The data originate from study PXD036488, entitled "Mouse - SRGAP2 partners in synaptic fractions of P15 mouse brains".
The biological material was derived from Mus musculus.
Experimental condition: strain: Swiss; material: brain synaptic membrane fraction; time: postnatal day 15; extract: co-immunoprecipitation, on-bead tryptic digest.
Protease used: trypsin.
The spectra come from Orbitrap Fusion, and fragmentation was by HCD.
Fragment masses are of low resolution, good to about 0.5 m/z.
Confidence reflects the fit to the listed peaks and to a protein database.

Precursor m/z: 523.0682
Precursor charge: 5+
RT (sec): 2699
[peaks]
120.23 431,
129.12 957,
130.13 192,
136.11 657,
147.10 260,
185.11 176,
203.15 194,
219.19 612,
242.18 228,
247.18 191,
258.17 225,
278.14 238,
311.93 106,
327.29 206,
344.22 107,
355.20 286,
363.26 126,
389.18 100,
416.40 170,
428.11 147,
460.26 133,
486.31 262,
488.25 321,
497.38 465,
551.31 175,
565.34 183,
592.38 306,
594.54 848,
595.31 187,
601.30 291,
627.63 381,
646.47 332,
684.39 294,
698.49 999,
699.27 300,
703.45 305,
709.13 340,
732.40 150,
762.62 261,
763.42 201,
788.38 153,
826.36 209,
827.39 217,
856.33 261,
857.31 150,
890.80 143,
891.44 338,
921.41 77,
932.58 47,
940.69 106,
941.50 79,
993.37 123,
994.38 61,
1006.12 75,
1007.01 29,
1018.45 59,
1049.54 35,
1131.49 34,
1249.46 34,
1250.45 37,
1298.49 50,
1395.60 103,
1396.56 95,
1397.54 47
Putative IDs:
- VFPSGLMVSGIKPPAHHFSQMSEK - near certain, 99%
Elemental formula: C118H183N31O32S2
Precursor error: -1.6 ppm
Bond coverage: 15 of 23
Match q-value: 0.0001
Taxon: Mus musculus
Observed mass: 2610.305 Da
Interpreted peaks:
mz,ion
120.23,immonium F
129.12,y1-H2O+
147.10,y1+
219.19,a2+
247.18,b2+
258.17,y2-H2O+
344.22,b3+
355.20,y6++
363.26,y3+
416.40,b8++
488.25,b5+
497.38,y8++
565.34,y15+++
594.54,y16+++
601.30,b6+
627.63,y17+++
698.49,y12++
709.13,y6+ or y19+++
732.40,b7+ or b15-H2O++
762.62,y13++
856.33,y7+
857.31,y7+ M+1
891.44,y16++
940.69,y17++
993.37,y8+
994.38,y8+ M+1
1006.12,y18++
1298.49,y11+
1395.60,y12+
1396.56,y12+ M+1